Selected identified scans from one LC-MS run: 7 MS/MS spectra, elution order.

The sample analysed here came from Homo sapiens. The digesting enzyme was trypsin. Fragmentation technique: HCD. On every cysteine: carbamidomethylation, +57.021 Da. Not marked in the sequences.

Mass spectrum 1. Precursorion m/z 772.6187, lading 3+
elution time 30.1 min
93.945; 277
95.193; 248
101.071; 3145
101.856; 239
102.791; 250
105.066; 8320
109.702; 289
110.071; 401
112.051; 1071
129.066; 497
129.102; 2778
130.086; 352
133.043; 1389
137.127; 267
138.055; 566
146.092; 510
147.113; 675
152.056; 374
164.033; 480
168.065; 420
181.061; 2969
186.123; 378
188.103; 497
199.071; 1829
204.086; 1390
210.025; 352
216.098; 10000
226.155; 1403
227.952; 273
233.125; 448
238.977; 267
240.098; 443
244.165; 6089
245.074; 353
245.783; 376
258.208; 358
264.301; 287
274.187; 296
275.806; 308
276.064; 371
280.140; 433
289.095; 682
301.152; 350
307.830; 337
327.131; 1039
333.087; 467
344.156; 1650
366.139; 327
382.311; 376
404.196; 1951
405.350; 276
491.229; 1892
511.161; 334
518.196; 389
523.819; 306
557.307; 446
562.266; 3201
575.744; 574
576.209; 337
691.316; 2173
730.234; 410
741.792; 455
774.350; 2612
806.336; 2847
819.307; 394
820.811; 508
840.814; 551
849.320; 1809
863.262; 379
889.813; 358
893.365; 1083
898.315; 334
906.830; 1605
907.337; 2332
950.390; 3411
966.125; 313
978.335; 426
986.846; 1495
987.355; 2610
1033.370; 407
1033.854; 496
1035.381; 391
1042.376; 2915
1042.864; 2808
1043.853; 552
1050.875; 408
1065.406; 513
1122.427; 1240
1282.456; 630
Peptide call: SQQCN[+0.9840]GKDDCGDGSDEASCPK
Estimated confidence: almost certain
Identified fragments: 216.098: b2, 244.165: y2, 950.390: y9, 562.266: y5, 101.071: immonium Q, 1042.376: y19-NH3^2, 806.336: y7, 129.102: y1-H2O, 987.355: y18^2 13C, 907.337: y17^2 13C, 691.316: y6, 404.196: y3, 491.229: y4, 199.071: b2-NH3, 849.320: y16^2, 344.156: b3, 906.830: y17^2, 986.846: y18^2, 226.155: y2-H2O, 133.043: immonium C(cam), 1122.427: y11, 893.365: y8, 327.131: b3-NH3, 289.095: int. QC, 147.113: y1, 1282.456: y12, 840.814: y16-NH3^2, 1065.406: y10, 820.811: y15^2, 188.103: a2, 333.087: int. CN[+0.9840]G, 978.335: y18-NH3^2, 1050.875: y19^2, 186.123: int. GK, 276.064: int. CN[+0.9840], 245.074: int. DE, 130.086: y1-NH3, 301.152: int. N[+0.9840]GK, 898.315: y17-NH3^2

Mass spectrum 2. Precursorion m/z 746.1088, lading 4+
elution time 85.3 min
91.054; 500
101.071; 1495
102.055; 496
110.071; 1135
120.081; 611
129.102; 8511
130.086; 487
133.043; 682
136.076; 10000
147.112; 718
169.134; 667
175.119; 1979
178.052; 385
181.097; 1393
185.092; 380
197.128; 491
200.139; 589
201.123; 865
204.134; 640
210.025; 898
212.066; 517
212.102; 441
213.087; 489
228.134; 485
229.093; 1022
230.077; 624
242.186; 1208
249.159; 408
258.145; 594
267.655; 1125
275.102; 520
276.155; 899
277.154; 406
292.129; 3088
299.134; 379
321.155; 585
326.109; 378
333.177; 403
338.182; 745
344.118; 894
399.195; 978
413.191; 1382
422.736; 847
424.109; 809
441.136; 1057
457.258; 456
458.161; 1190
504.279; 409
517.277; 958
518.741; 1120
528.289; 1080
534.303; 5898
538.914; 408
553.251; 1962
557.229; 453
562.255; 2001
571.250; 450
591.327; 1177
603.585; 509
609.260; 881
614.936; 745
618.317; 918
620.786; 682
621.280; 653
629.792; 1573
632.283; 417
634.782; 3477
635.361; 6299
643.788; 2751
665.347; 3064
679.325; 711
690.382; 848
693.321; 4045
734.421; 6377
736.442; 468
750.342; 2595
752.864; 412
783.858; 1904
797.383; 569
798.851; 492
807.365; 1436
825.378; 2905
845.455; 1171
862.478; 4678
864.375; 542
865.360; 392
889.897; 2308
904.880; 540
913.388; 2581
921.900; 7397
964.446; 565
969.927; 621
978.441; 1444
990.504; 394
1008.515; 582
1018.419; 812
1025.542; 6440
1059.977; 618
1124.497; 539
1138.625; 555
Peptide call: RQATAHCPNSYVNNNDIYQVTPVYR at M+1
Estimated confidence: highly likely
Identified fragments: 136.076: immonium Y, 921.900: b16^2, 1025.542: y8, 734.421: y6, 534.303: y4, 862.478: y7, 693.321: b12^2, 634.782: b11-H2O^2, 292.129: int. YQ, 665.347: b6, 825.378: b7, 643.788: b11^2, 750.342: b13^2, 913.388: b16-NH3^2, 562.255: b10^2, 175.119: y1, 553.251: b10-H2O^2, 101.071: immonium Q, 978.441: b17^2, 807.365: b14^2, 413.191: b7^2, 458.161: int. NNND, 845.455: y7-NH3, 110.071: immonium H, 267.655: y4^2, 518.741: b9^2, 528.289: b5, 229.093: int. NN, 517.277: y4-NH3, 344.118: int. NND, 201.123: int. VT, 422.736: y7-H2O^2, 338.182: y2, 614.936: b16^3, 133.043: immonium C(cam), 169.134: int. PV-CO, 230.077: int. ND, 969.927: b17-NH3^2, 1059.977: b18^2, 200.139: int. QV-CO, 321.155: y2-NH3, 1008.515: y8-NH3, 797.383: a7, 1138.625: y9, 798.851: b14-NH3^2, 197.128: int. PV, 228.134: int. QV, 212.102: int. PN, 504.279: int. IYQV, 249.159: int. IY-CO, 277.154: int. IY, 333.177: b6^2, 299.134: int. PNS

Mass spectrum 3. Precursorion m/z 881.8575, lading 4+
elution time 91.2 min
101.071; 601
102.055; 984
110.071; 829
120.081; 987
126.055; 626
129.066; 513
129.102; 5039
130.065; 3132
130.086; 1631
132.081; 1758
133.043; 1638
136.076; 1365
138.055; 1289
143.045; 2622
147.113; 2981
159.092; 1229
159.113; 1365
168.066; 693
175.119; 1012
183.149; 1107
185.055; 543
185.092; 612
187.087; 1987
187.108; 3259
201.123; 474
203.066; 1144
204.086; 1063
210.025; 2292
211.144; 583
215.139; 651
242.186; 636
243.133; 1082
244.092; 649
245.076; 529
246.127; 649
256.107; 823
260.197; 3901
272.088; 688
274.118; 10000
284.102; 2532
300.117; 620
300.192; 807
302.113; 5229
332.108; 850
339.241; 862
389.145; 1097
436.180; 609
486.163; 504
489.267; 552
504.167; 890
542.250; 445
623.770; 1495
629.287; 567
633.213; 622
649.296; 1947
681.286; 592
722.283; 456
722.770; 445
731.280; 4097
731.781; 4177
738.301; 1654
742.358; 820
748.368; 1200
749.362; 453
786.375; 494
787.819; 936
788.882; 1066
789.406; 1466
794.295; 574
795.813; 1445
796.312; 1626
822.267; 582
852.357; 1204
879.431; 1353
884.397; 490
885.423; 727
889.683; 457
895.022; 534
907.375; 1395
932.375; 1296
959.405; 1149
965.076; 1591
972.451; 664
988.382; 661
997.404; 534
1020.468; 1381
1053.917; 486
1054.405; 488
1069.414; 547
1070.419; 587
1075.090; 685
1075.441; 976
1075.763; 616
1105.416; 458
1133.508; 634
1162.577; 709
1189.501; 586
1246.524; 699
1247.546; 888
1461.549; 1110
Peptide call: DWSDEPIKECGTNECLDNN[+0.9840]GGCSHVCNDLK
Estimated confidence: highly likely
Identified fragments: 274.118: a2, 302.113: b2, 129.102: y1-H2O, 260.197: y2, 147.113: y1, 284.102: b2-H2O, 649.296: y5, 738.301: y13^2, 133.043: immonium C(cam), 130.086: y1-NH3, 796.312: y14^2 13C, 623.770: y11^2, 795.813: y14^2, 932.375: y16^2, 159.092: immonium W, 852.357: y15^2, 748.368: y6, 389.145: b3, 102.055: immonium E, 504.167: b4, 339.241: int. PIK, 332.108: int. SDE, 110.071: immonium H, 885.423: y7, 1246.524: y11, 1075.090: y28^3, 972.451: y8, 988.382: y17-NH3^2, 242.186: y2-H2O, 633.213: b5, 681.286: y12^2, 1189.501: y10, 489.267: y4, 486.163: b4-H2O, 1053.917: y18^2

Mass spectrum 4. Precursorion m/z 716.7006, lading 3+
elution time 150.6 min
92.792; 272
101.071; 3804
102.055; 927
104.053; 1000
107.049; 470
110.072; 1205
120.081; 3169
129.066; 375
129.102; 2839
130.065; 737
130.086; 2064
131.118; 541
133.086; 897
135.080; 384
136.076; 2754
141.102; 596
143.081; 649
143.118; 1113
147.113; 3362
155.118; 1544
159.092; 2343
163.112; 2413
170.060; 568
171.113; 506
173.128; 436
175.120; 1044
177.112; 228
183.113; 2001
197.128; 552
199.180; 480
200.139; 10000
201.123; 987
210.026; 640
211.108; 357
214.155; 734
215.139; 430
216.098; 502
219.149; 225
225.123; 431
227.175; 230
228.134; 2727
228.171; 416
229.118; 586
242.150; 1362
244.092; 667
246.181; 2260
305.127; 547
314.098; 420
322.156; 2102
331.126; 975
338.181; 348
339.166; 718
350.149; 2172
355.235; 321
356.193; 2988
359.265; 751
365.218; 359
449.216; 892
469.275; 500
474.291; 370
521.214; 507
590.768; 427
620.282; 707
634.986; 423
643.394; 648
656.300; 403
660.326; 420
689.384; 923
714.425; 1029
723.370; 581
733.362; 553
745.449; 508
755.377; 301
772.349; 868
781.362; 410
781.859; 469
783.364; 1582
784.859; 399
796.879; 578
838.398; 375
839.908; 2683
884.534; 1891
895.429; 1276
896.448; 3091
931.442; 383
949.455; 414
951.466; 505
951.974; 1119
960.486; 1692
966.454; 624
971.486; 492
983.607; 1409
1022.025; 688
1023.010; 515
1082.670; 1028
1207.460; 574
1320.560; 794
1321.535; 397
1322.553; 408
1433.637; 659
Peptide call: NLQLLMDRVDEMSQDIVK at M+1
Estimated confidence: highly likely
Identified fragments: 200.139: a2, 101.071: immonium Q, 147.113: y1, 896.448: y15^2, 356.193: b3, 129.102: y1-H2O, 228.134: b2, 839.908: y14^2, 246.181: y2, 130.086: y1-NH3, 960.486: y16^2, 783.364: y13^2, 951.974: y16-NH3^2, 104.053: immonium M, 331.126: int. SQD, 102.055: immonium E, 689.384: y6, 359.265: y3, 339.166: b3-NH3, 951.466: b16^2, 469.275: b4, 660.326: y11^2, 228.171: y2-H2O, 949.455: y8, 931.442: y8-H2O, 474.291: y4, 211.108: b2-NH3, 338.181: b3-H2O, 355.235: int. LQL

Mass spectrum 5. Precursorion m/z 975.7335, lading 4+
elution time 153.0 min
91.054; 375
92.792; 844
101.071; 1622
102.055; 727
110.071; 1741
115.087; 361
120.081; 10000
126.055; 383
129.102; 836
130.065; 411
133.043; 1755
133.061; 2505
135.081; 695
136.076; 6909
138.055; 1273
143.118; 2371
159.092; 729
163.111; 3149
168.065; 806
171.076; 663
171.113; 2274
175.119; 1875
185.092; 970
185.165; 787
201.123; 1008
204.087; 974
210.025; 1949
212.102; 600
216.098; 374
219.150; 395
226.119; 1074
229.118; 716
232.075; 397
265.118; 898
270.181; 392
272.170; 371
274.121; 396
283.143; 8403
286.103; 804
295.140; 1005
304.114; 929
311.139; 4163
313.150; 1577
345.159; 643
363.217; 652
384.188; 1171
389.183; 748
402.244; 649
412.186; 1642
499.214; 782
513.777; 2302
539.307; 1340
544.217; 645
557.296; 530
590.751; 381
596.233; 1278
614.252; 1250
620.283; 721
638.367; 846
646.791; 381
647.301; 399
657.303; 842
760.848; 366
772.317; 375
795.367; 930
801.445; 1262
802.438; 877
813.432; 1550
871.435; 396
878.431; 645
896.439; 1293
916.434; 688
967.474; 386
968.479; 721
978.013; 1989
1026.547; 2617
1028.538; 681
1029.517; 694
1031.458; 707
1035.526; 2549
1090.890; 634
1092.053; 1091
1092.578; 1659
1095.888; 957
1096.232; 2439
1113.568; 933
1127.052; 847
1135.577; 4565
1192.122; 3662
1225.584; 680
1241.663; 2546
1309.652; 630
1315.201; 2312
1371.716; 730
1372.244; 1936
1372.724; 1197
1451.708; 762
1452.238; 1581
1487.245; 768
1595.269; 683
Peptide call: FYTSDPSQACLFVLSLDTLDRDQLSPQYVHNLR at M+1
Estimated confidence: highly likely
Identified fragments: 120.081: immonium F, 283.143: a2, 136.076: immonium Y, 1135.577: y19^2, 311.139: b2, 1192.122: y20^2, 1026.547: y8, 1035.526: y17^2, 1241.663: y21^2, 1096.232: y28^3 13C, 1315.201: y22^2, 513.777: y8^2, 978.013: y16^2, 175.119: y1, 133.043: immonium C(cam), 110.071: immonium H, 412.186: b3, 101.071: immonium Q, 313.150: int. PSQ, 813.432: y13^2, 539.307: y4, 596.233: b5-H2O, 801.445: y6, 614.252: b5, 384.188: a3, 1092.053: y18^2, 226.119: int. PQ, 201.123: int. LS, 295.140: int. PSQ-H2O, 185.092: int. PS, 1095.888: y28^3, 1113.568: y9, 304.114: int. TSD, 265.118: int. YT, 1127.052: y19-NH3^2, 638.367: y5, 657.303: int. PSQACL, 286.103: int. TSD-H2O, 499.214: b4, 1487.245: y25^2, 389.183: int. PQY, 1371.716: y23^2, 229.118: int. LD, 402.244: y3, 544.217: int. PSQAC, 345.159: int. ACL, 557.296: y9^2, 232.075: int. AC, 274.121: int. CL, 216.098: int. SQ

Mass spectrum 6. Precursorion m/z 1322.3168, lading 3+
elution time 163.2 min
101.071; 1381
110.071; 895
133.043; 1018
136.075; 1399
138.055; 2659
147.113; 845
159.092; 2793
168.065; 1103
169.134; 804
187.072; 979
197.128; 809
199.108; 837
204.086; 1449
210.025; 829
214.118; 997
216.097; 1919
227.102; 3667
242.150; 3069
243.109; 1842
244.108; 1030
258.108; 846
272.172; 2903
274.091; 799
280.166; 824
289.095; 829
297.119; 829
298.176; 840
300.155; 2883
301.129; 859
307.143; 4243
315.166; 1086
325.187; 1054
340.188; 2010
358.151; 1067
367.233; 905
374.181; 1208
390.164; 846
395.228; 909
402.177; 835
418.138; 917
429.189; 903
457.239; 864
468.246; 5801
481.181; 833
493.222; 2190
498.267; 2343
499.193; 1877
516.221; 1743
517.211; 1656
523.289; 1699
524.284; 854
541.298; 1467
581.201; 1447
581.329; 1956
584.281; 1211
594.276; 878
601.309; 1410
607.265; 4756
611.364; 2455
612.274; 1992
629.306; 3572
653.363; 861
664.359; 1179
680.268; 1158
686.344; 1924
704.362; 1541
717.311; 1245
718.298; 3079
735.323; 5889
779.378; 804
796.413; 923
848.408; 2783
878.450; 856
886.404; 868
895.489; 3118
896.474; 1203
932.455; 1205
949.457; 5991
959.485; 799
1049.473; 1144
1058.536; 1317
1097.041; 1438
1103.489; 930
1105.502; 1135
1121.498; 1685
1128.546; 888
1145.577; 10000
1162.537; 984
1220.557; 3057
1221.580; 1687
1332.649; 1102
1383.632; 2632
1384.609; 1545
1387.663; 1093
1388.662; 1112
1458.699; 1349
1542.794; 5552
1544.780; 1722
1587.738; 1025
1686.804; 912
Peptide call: EGILQYCQEVYPELQITNVVEANQPVTIQNWCK at M+1
Estimated confidence: highly likely
Identified fragments: 1145.577: y9, 949.457: y7, 735.323: y5, 468.246: int. PELQ, 607.265: y4, 307.143: y2, 718.298: y5-NH3, 1220.557: b10, 300.155: b3, 159.092: immonium W, 848.408: y6, 1383.632: b11, 493.222: y3, 340.188: int. PEL, 581.329: int. PELQI, 686.344: b6-H2O, 523.289: b5-H2O, 1121.498: b9, 517.211: int. CQEV, 704.362: b6, 541.298: b5, 581.201: int. YCQE, 136.075: immonium Y, 101.071: immonium Q, 315.166: int. TNV, 325.187: int. QPV, 133.043: immonium C(cam), 187.072: b2, 1103.489: b9-H2O, 418.138: int. CQE, 395.228: b4-H2O, 429.189: int. QNW, 1128.546: y9-NH3, 457.239: int. QITN, 653.363: int. PVTIQN, 390.164: int. YPE, 147.113: y1, 298.176: int. PVT, 280.166: int. PVT-H2O

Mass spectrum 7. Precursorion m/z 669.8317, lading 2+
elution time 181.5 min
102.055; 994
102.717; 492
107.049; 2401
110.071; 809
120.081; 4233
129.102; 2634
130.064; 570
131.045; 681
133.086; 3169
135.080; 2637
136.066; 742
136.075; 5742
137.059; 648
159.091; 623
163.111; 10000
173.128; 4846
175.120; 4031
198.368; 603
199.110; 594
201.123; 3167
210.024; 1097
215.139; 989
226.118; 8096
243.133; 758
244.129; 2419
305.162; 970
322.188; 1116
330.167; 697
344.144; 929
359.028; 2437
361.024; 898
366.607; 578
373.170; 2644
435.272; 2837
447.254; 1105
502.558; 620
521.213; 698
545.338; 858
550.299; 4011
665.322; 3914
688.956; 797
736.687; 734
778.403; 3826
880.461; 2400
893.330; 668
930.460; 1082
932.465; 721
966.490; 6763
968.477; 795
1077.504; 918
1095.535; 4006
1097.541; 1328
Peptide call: [+43.0058]-SIESTLDDLFR
Estimated confidence: almost certain
Identified fragments: 226.118: b2-H2O, 966.490: y8, 120.081: immonium F, 175.120: y1, 550.299: y4, 1095.535: y9, 665.322: y5, 778.403: y6, 435.272: y3, 373.170: b3, 244.129: b2, 322.188: y2, 102.055: immonium E, 215.139: int. TL, 305.162: y2-NH3, 344.144: int. LDD, 1077.504: y9-H2O, 243.133: int. IE, 330.167: int. IES, 131.045: b1